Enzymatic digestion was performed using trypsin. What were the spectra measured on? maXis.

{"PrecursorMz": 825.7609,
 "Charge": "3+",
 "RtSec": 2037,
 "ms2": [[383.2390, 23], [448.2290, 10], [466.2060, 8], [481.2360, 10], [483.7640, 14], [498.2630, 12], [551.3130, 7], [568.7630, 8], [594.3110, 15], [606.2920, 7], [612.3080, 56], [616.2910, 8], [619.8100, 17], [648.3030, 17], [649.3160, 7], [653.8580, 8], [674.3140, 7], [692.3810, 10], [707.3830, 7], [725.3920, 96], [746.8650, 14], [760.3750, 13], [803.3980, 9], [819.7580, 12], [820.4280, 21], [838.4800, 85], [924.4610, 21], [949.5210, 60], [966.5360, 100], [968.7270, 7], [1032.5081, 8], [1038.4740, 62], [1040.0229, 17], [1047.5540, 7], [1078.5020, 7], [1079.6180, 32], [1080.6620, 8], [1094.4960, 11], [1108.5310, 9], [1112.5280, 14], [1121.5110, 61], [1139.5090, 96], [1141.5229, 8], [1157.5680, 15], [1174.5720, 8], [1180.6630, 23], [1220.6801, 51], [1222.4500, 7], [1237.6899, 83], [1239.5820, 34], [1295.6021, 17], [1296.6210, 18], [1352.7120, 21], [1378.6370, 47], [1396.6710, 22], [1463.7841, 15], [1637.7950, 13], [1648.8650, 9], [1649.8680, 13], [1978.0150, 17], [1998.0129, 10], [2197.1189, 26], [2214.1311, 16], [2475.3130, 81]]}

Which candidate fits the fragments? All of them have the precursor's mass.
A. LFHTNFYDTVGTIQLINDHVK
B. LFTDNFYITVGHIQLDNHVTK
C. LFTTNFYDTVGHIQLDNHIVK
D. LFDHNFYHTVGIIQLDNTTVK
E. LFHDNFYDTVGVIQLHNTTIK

LFHTNFYDTVGTIQLINDHVK, choice A.

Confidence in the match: very strong, 99%
Matched peaks: [(383.2390, "y3"), (466.2060, "NDHV internal"), (481.2360, "y4-17"), (483.7640, "y8^2+"), (498.2630, "y4"), (612.3080, "y5"), (648.3030, "b11^2+"), (707.3830, "y6-18"), (725.3920, "y6"), (746.8650, "b13-17^2+"), (760.3750, "b6"), (819.7580, "p-18^3+"), (838.4800, "y7"), (949.5210, "y8-17"), (966.5360, "y8"), (1038.4740, "b8"), (1079.6180, "y9"), (1121.5110, "b9-18"), (1139.5090, "b9"), (1180.6630, "y10"), (1237.6899, "y11"), (1295.6021, "b11"), (1378.6370, "b12-18"), (1637.7950, "b14"), (1978.0150, "b17"), (2197.1189, "y19-18")]